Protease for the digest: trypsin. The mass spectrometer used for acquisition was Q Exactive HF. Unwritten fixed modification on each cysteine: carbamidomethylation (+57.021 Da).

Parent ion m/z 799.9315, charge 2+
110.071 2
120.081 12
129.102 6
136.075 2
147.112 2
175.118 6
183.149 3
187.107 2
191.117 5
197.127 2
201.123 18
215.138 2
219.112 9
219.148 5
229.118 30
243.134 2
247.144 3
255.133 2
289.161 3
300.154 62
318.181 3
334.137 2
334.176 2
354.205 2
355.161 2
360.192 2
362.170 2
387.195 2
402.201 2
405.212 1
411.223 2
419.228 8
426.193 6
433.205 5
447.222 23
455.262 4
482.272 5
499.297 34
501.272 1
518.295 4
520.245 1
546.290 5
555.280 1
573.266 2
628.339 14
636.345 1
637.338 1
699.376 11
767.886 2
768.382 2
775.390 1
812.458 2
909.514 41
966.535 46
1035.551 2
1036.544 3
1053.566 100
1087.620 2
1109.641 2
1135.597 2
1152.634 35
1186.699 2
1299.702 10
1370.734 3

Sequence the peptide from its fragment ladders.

Charge 2+ and m/z 799.9315 put the neutral mass of the precursor at 1597.848 Da.

Here is the y series, read from the C-terminus and starting from water plus a proton (19.018):
y1 175.118: +156.100 = R
y2 289.161: +114.043 = N
y4 499.297: +210.136 = perhaps L/I + P (order unknown)
y5 628.339: +129.042 = E
y6 699.376: +71.037 = A
y7 812.458: +113.082 = L/I
y8 909.514: +97.056 = P
y9 966.535: +57.021 = G
y10 1053.566: +87.031 = S
y11 1152.634: +99.068 = V
y12 1299.702: +147.068 = F
y13 1370.734: +71.032 = A
The whole peptide (MH+) lies 228.12 above the last y ion, matching perhaps D + L/I, or E + V (order unknown)

Take a proton (1.007) as the start and read the b series from the N-terminus:
b2 229.118: +228.111 = perhaps D + L/I, or E + V, or M + P (order unknown)
b3 300.154: +71.036 = A
b4 447.222: +147.068 = F
b5 546.290: +99.068 = V

So far the sequence reads <228.111>AFVSGPLAE<210.136>NR, with masses in place of the unread parts. L is written for L/I.

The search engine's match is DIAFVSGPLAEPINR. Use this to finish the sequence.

228.111 Da is DI, whose residues add up to 228.111.
210.136 Da is PI, whose residues add up to 210.137.
The whole peptide comes to 1597.846 Da, against 1597.848 measured.

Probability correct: 99%
Assignments: 120.08: imm F; 175.12: y1; 187.11: internal VS; 191.12: internal AF-CO; 201.12: a2; 219.11: internal AF; 219.15: internal FV-CO; 229.12: b2; 247.14: internal FV; 289.16: y2; 300.15: b3; 318.18: internal AFV; 334.18: internal FVS; 405.21: internal AFVS; 411.22: internal PLAE; 419.23: a4; 447.22: b4; 455.26: y8++; 482.27: y4-NH3; 499.30: y4; 518.30: a5; 546.29: b5; 628.34: y5; 699.38: y6; 812.46: y7; 909.51: y8; 966.54: y9; 1035.55: y10-H2O; 1036.54: y10-NH3; 1053.57: y10; 1152.63: y11; 1299.70: y12; 1370.73: y13